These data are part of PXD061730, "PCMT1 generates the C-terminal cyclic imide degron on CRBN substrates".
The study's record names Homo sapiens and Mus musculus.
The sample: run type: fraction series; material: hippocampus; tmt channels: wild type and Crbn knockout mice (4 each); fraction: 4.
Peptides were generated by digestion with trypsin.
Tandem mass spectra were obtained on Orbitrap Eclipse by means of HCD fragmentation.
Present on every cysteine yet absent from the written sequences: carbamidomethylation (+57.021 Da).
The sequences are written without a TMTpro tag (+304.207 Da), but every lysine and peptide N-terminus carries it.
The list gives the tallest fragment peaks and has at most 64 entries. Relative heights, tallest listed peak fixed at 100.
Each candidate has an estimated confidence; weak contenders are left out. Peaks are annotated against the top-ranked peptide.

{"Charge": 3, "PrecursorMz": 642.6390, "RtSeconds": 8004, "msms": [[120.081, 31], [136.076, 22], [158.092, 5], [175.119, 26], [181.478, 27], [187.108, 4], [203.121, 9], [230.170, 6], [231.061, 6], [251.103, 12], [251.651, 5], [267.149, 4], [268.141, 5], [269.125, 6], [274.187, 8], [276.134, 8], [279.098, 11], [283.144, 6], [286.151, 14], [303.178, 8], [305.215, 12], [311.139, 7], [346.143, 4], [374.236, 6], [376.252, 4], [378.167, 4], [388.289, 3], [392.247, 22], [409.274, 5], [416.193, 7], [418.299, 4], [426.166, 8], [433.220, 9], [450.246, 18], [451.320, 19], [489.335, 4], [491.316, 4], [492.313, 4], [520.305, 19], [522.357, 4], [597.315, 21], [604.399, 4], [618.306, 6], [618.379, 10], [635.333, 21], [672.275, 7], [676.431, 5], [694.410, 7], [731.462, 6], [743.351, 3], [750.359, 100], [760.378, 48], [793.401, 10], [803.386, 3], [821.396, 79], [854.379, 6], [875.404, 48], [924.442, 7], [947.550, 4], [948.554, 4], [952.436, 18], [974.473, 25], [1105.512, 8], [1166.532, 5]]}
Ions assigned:
y1	175.119
y2	303.178
y3	450.246
y4	597.315
y5	760.378
y6	875.404
y7	974.473
y8	1105.512
b1	392.247
b2	520.305
b3	635.333
b4	750.359
b5	821.396
b6	952.436
b8	1166.532
y1-17	158.092
y2-17	286.151
y3-17	433.220
y5-17	743.351
b3-17	618.306
b5-18	803.386
a2	492.313
a5	793.401
a6	924.442
int(DD)	231.061
int(DY-28)	251.103
int(FQ)	276.134
int(DY)	279.098
int(YF-28)	283.144
int(YF)	311.139
int(MVD)	346.143
int(VDY)	378.167
int(DYF)	426.166
F immonium	120.081
Y immonium	136.076
cleaved tag	305.215
Rank 1: SQDDAMVDYFFQR - 0.99
Modified residues: only the fixed ones | Error: +0.1 ppm | Intensity explained: 78%